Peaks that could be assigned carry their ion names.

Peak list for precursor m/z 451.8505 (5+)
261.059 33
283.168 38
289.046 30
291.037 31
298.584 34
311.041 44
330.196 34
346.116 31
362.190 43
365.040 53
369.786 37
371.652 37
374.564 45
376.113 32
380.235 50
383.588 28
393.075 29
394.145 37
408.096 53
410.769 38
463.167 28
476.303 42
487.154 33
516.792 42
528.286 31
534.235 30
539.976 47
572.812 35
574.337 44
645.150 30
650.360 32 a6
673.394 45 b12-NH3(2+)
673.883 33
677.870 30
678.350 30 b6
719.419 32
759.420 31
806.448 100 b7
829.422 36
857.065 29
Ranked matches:
1. SSRFLSKPIFAKMAFWNPK (possible, 60%)
Precursor neutral mass: 2254.216 Da

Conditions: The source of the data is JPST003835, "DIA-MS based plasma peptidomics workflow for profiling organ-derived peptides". Material from Mus musculus was analysed. Recorded for this sample: material: kidney; extract: endogenous peptide extract. Digestion: none; peptides measured without protease treatment. Measured on timsTOF HT.